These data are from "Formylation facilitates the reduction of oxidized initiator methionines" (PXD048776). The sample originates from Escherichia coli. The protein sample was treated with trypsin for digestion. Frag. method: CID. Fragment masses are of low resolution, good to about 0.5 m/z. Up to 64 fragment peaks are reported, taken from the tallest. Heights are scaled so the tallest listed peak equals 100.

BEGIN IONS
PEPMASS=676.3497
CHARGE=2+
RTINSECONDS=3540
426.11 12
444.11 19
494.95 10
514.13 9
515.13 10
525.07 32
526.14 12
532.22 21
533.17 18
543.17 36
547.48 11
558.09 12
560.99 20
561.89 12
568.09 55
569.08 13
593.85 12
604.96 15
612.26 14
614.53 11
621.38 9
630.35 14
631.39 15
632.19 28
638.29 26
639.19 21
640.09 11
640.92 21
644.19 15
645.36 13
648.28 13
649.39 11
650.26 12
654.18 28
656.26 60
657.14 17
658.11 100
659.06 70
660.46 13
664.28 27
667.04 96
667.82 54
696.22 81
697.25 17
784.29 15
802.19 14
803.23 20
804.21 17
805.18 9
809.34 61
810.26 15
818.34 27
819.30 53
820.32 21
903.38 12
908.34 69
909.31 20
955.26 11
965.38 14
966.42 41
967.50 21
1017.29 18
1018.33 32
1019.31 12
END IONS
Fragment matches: y5 at 568.09; y6 at 696.22; y7 at 809.34; y8 at 908.34; b4 at 444.11; b5 at 543.17; b6 at 656.26; b7 at 784.29; b4-H2O at 426.11; b6-H2O at 638.29; parent-H2O^2 at 667.04; y5+i at 569.08; b6+i at 657.14; y6+i at 697.25; y7+i at 810.26; y8+i at 909.31
Top candidate: ETNVVLKPGM[+15.9949]TF
Confidence: leaning
Other possibilities: ETNVVLKP[+15.9949]GMTF (doubtful)
The peaks do not settle the modification site.
Source protein: Methionine aminopeptidase (map, P0AE20)
Protein positions: 190-201
Protein's organism: Escherichia coli